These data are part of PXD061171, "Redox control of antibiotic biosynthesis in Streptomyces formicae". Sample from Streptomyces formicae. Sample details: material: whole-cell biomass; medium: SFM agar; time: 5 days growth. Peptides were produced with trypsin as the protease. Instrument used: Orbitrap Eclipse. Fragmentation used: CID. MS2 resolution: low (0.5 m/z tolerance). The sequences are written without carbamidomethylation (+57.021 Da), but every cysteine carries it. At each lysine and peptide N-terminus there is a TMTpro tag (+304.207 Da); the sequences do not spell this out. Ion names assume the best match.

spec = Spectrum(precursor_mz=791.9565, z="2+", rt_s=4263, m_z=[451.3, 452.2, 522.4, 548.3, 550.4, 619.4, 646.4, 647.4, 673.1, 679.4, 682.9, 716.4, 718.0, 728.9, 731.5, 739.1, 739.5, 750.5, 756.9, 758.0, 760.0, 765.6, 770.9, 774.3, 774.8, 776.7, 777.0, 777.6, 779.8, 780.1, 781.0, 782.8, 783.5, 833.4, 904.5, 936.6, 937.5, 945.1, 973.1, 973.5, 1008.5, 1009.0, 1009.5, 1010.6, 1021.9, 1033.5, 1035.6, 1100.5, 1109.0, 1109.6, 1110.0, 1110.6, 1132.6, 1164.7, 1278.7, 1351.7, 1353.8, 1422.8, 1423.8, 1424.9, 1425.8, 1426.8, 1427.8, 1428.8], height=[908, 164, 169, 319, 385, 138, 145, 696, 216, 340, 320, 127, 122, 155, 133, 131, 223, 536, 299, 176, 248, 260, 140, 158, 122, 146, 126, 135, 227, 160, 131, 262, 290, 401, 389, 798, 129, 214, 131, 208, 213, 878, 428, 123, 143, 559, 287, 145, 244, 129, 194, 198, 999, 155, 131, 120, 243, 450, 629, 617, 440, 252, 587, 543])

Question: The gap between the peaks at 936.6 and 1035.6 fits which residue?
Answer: Observed difference: 99.0. Matching residue: valine (V). Residue mass: 99.1.

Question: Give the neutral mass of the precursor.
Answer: In daltons, 1581.898, from (m/z − 1.00728) × 2.

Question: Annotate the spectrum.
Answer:
m/z 451.3: y1 +K
m/z 550.4: y2 +V
m/z 679.4: y3 +E
m/z 750.5: y4 +A
m/z 936.6: y5 +W
m/z 1035.6: y6 +V
m/z 1164.7: y7 +E
m/z 548.3: b2 +NE
m/z 647.4: b3 +V
m/z 833.4: b4 +W
m/z 904.5: b5 +A
m/z 1033.5: b6 +E
m/z 1132.6: b7 +V
m/z 619.4: a3
m/z 782.8: parent-H2O++
m/z 452.2: y1 iso1
m/z 937.5: y5 iso1

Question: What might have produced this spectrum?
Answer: NEVWAEVK, high

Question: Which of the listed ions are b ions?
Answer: b2, b3, b4, b5, b6 and b7.

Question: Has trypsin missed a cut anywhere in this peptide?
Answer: Count: 0.

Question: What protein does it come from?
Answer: ABC-type xenobiotic transporter (KY5_2255, A0A291Q705), residues 190 to 197.